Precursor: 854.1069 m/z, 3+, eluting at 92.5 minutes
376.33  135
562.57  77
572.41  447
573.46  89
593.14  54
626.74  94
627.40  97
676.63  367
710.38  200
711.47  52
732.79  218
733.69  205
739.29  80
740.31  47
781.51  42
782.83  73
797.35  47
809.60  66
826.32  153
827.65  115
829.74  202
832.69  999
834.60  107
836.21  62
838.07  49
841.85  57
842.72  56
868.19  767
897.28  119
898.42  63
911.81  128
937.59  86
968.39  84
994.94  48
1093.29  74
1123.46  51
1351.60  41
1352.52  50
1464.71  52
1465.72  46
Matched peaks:
b13(2+): 832.69
b14(2+): 868.19
y3: 572.41
b10(2+): 676.63
b11(2+): 732.79
y11-H2O(2+): 710.38
y5: 826.32
y1: 376.33
b15(2+): 911.81
y6: 897.28
b9(2+): 626.74
y3+i: 573.46
y7: 968.39
y4: 739.29
y6+i: 898.42
b11: 1464.71
b8: 1123.46
y4+i: 740.31
b11+i: 1465.72
b10: 1351.60
Suggested sequence: (tmt)-QMGYTEAIEVIQAASS(ph)PVK(tmt) [0.98]
Modified residues: a TMT 6/10/11-plex tag on the N-terminus, phosphorylation on S16 and a TMT 6/10/11-plex tag on K19
Molecular formula: C104[13C]8H185N24[15N]2O37PS
Precursor mass error: -2.8 ppm
Explained intensity: 72%
Cleavages seen: 10 of 18
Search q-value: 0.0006
Protein's organism: Homo sapiens
Order not shown by the fragments: Q1-I8, P17-V18

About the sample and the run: The sample is from Homo sapiens. Experimental condition: strain: HEK293T; material: cells; extract: phosphopeptide enrichment (Fe-NTA); fraction: 6. Digested with trypsin. Fragmentation was carried out by CID, with Orbitrap Fusion Lumos as the instrument. The fragment scans are low resolution (about ±0.5 m/z).